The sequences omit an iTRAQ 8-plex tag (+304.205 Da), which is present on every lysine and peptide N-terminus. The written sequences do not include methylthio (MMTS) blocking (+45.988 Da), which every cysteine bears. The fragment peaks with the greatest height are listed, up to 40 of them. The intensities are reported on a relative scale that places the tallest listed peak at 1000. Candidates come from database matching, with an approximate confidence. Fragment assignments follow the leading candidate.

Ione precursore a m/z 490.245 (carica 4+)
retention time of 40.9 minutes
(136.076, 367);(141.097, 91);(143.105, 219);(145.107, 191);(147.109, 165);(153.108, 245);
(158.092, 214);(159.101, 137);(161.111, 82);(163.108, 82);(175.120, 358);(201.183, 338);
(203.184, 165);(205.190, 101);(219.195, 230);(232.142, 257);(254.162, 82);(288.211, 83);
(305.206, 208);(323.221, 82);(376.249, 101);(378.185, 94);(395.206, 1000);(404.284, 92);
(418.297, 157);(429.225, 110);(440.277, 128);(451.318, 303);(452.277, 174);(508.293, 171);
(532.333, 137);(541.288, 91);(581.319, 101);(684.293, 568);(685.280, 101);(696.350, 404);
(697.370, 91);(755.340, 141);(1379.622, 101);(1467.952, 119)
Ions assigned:
mz,ion
136.08,immonium Y
158.09,y1-NH3+
175.12,y1+
232.14,y2+
395.21,y3+
452.28,b1+
508.29,y4+
581.32,b2+
684.29,internal PRDAED
696.35,b3+
1379.62,b9+
Suggested sequence: FEDPRDAEDAIYGR
Match probability: 99%
Mods: only the fixed ones | Cleavages seen: 8 of 13 | Taxon: Homo sapiens | Stretches of unproven order: P4-D9

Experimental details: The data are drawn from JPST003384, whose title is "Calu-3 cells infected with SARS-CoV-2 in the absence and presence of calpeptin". The sample is from Homo sapiens. Conditions of this sample: strain: Calu-3; material: cells. The proteins underwent trypsin digestion. The instrument used was TripleTOF 5600.